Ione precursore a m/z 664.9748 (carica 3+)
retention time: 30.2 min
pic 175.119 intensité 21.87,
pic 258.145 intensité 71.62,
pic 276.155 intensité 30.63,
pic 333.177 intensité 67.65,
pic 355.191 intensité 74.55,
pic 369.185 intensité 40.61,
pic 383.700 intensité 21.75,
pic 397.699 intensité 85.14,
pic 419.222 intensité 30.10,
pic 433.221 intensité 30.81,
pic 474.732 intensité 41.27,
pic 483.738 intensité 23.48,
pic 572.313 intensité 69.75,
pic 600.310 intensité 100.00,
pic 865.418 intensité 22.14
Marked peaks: 276.16 (y2 +EK); 600.31 (b6); 369.19 (b7(2+) +H); 397.70 (b8(2+) +G); 865.42 (b9 +A); 433.22 (b9(2+)); 483.74 (b10(2+) +T); 258.15 (y2-H2O); 474.73 (b10-H2O(2+)); 572.31 (a6)
Best hit: TGRDGIHGATMASAEFDEK 0.90
Formula: C82H129N25O31S
Calculated mass: 1991.9007 Da
Backbone bonds with an ion: 6 of 18
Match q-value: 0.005
Measured neutral mass: 1991.903 Da
Residues the ladder does not order: T1-I6, M11-D17, E18-K19

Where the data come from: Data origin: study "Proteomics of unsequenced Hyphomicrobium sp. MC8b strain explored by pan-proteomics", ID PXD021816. The sample comes from Hyphomicrobium sp. MC8b. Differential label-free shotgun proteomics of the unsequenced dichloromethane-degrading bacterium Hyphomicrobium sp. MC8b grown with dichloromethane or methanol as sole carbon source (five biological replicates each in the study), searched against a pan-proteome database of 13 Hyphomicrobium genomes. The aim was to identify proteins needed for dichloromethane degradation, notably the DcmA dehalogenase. Experimental condition: strain: MC8b; material: cells; medium: mineral minimal medium; time: exponential phase; genome: PRJEB40967. Proteolytic enzyme: trypsin. Analysis was carried out on Q Exactive HF.